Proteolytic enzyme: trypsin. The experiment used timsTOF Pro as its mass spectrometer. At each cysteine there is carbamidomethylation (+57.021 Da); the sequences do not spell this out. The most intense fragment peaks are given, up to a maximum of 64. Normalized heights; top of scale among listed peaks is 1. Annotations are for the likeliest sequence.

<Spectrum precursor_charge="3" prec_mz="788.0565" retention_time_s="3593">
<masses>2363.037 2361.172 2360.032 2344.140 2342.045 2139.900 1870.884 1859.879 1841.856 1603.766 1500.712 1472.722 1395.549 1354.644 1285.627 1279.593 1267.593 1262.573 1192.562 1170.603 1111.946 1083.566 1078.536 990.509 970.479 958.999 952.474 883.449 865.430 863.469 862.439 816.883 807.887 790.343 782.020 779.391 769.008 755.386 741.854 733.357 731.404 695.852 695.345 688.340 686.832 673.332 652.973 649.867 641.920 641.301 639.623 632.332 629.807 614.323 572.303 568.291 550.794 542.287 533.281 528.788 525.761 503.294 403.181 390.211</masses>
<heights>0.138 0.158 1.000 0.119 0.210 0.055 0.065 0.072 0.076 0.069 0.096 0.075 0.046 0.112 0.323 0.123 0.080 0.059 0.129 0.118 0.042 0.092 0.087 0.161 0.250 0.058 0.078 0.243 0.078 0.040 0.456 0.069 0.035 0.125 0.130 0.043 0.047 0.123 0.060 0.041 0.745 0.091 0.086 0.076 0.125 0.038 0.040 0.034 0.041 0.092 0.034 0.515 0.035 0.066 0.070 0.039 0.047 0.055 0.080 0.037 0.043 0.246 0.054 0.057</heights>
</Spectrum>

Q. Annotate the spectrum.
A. 390.211 [y3], 503.294 [y4], 632.332 [y5], 731.404 [y6], 862.439 [y7], 990.509 [y8], 1192.562 [y10], 1279.593 [y11], 755.386 [b7], 883.449 [b8], 970.479 [b9], 1083.566 [b10], 542.287 [b10^2+], 1170.603 [b11], 1285.627 [b12], 686.832 [b13^2+], 1500.712 [b14], 1859.879 [b17], 614.323 [y5-H2O], 1262.573 [y11-NH3], 865.430 [b8-H2O], 952.474 [b9-H2O], 533.281 [b10-H2O^2+], 1354.644 [b13-H2O], 741.854 [b14-H2O^2+], 1841.856 [b17-H2O], 1472.722 [a14], 403.181 [SLSD internal]

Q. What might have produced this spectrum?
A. APTKDELQSLSDSQMVELSQR
ID confidence: 99%

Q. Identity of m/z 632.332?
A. The peak at m/z 632.332 comes from y5, that is, the last 5 residues (ELSQR), charge 1+.